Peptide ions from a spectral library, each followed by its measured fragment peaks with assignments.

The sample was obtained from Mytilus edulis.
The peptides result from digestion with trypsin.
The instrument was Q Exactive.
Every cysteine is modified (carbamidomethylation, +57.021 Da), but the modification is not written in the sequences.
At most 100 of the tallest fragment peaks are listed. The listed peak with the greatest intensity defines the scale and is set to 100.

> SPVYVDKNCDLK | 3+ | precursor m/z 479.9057
102.055 2
105.066 2
110.071 6
119.049 2
120.081 50
129.102 73 y1-H2O+
129.112 3
130.086 34 y1-NH3+
136.075 100 imm Y
139.086 3
141.102 2
143.118 4
147.076 10
147.112 58 y1+
157.097 56 a2+
169.133 64 internal PV-CO
175.119 8
185.092 37 b2+
186.123 2
187.107 3
191.117 5
195.113 2
197.128 23 internal PV
199.071 2
216.098 19
219.112 6
226.118 10
233.131 8
235.143 68 internal VY-CO
242.185 7 y2-H2O+
243.170 3 y2-NH3+
244.128 13 internal DK
246.144 5
249.642 2
255.145 2
260.196 61 y2+
261.126 2
263.138 25 internal VY
265.155 3
266.149 8 b3-H2O+
272.172 2
275.080 6 internal NC
276.064 6 internal CD
276.132 4
284.159 11 b3+
315.166 2
343.207 6
360.191 12 internal PVY
370.705 2
375.226 2 y3+
378.164 3 internal YVD
381.211 2
389.147 2 internal CDL
389.197 2 y6++
390.106 10 internal NCD
438.199 2 y7-NH3++
446.709 10 y7++
447.219 6 b4+
450.895 2 y11+++
496.248 14 y8++
498.277 8
501.178 2
503.187 2 internal NCDL
518.202 7 internal DKNC
535.255 12 y4+
546.245 2
547.282 2
569.266 5 y9-NH3++
577.778 23 y9++
603.285 5
612.272 22
620.303 2
627.315 16 y10++
631.287 3 y5-H2O+
632.270 3 y5-NH3+
633.224 14
649.295 26 y5+
683.305 23
698.329 7
732.295 14
740.406 8
746.312 5
764.321 2
777.394 19 y6+
778.386 5
788.414 2
811.433 5
821.395 2
845.376 3
860.360 2
874.401 2 y7-H2O+
875.387 3 y7-NH3+
878.334 6
892.417 42 y7+
895.357 19
991.488 26 y8+
994.415 5
995.439 2
1091.482 2
1154.540 7 y9+
Confidence in the match: 99%

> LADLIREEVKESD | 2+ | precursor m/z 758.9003
110.071 20
120.081 33
129.066 5
129.102 100
130.086 21
134.045 15 y1+
136.076 42
147.112 34
157.133 20 a2+
158.092 13
159.092 5
169.133 5
171.075 5
171.112 13
173.128 6
175.119 17
181.097 17
183.112 5
183.149 5
185.128 11 b2+
186.087 13
195.075 4
195.111 6
197.128 10
199.072 5
199.107 14
199.180 30
201.123 16
215.138 22
221.076 10 y2+
223.107 20
226.118 6
227.174 6
229.119 11
230.077 23
230.112 5
231.060 5
235.108 9
240.133 5
243.133 27
244.132 5
248.160 12
251.103 5
258.144 5
261.155 6
277.116 4
283.110 4
289.160 4
300.155 16 b3+
314.206 6
342.203 5 internal DLI
358.206 6
478.213 19 y4+
531.239 5
545.290 19
633.324 4
639.855 13 b11-H2O++
648.862 29 b11++
652.302 18
660.383 4
692.374 11 b12++
708.351 6
722.368 5
724.368 5
733.323 5
749.370 10
749.888 13 parent-H2O++
781.344 11
791.389 5
912.506 11 a8+
918.461 11
940.510 49 b8+
944.411 17
954.452 12
983.546 13
1003.528 5
1008.500 6
1010.503 4
1011.568 6
1039.575 51 b9+
1046.460 4
1054.585 5
1056.609 22
1061.462 24
1068.492 5
1102.479 18
1103.466 5
1104.576 5
1139.544 5
1146.618 5
1147.601 5
1167.675 28 b10+
1168.652 16
1175.563 4
1203.523 13
1215.553 6
1286.605 4
1290.558 35
1332.640 6 y11+
1403.656 5
Confidence in the match: 98%

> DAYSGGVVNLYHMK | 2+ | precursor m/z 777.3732
110.071 8 imm H
119.049 3
120.080 5
129.102 14 y1-H2O+
130.086 3 y1-NH3+
136.075 100 imm Y
147.112 7 y1+
159.076 14 a2+
175.118 2
186.122 2 internal VN-CO
187.071 11 b2+
200.138 2 internal NL-CO
202.081 7 internal SGG
207.113 2
213.087 2
214.118 5 internal VN
223.107 7 internal YS-CO
226.154 2
228.133 6 internal NL
233.091 2 internal YS-H2O
244.127 2
244.165 19
251.102 8 internal YS
258.145 2
269.106 10 internal HM
273.154 7
278.153 8 y2+
283.138 3
290.114 2
297.154 5
301.122 2
301.149 8 internal SGGV
304.129 2
305.112 5
311.134 2
313.111 2
315.165 2
327.199 2 internal VNL
332.123 2 b3-H2O+
344.196 2
350.134 13 b3+
365.144 2 internal YSGG
369.213 2
372.186 2
388.145 2
396.220 2
397.202 4 y3-H2O+
414.273 2
415.211 32 y3+
419.154 2 b4-H2O+
424.216 2
432.173 2
436.218 3
437.164 3 b4+
528.255 3 internal NLYH
533.198 2 b6-H2O+
551.206 3 b6+
559.286 2 y10++
578.275 21 y4+
587.278 2
599.333 2
600.332 2
602.807 2 y11++
610.318 3
622.285 2
627.334 6
659.297 2
672.285 2
673.005 2
691.356 12 y5+
693.321 5
724.354 2
744.261 2
749.344 2 b8+
758.354 2
764.355 5
768.368 2 parent-H2O++
788.380 3 y6-NH3+
795.384 2
803.363 3
805.401 27 y6+
835.389 8
840.437 6
887.442 2 y7-NH3+
895.463 2
904.470 36 y7+
906.424 2
909.456 2
915.454 3
927.465 7
971.471 3
1003.531 7 y8+
1007.469 3
1058.508 3
1060.554 17 y9+
1077.501 2
1099.566 2
1117.580 39 y10+
1204.610 46 y11+
1367.669 2 y12+
Confidence in the match: 99%

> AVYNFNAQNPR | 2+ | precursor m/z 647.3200
91.054 8
101.071 8 imm Q
102.055 11
110.071 12
119.049 3
120.081 28 imm F
127.050 2
127.086 3
129.066 10
129.102 42
130.086 13
133.043 7
136.075 100 imm Y
141.065 3
143.118 35 a2+
147.112 14
159.077 2
159.091 3
167.081 3
171.076 3
171.113 13 b2+
175.108 4
175.119 26 y1+
181.061 4
183.113 2
185.056 2
185.091 3
186.123 3
187.145 2
198.086 4
199.071 3
201.123 3
203.102 2
213.088 3
216.098 9
217.080 3
225.097 2
226.081 2
226.117 3
230.078 3
233.092 9
234.123 4 internal NF-CO
234.143 2
235.142 2
240.134 3
244.164 8
249.121 2
250.118 3 internal YN-CO
255.145 3 y2-NH3+
257.161 2
261.088 2
262.117 6 internal NF
272.171 24 y2+
278.112 17 internal YN
283.143 12
289.158 2
292.140 4
314.097 4
331.124 2
368.160 3
369.188 3 y3-NH3+
386.213 4 y3+
403.192 3
429.123 4
439.227 10
486.818 2
507.242 4
514.270 9 y4+
578.339 4
585.310 18 y5+
586.302 18
586.828 3
657.397 3
682.329 3 y6-NH3+
691.427 3
699.352 35 y6+
720.370 2
729.401 3
735.329 11
746.320 10
762.456 9
829.380 4
846.287 3
846.422 41 y7+
847.407 18
848.373 10
943.442 3 y8-NH3+
960.465 39 y8+
962.393 9
963.410 3
971.434 4
1035.498 2
1077.443 13
1078.418 11
1091.578 5
1106.492 4 y9-NH3+
1119.572 4
1123.521 21 y9+
1171.619 12
1178.184 3
Confidence in the match: 99%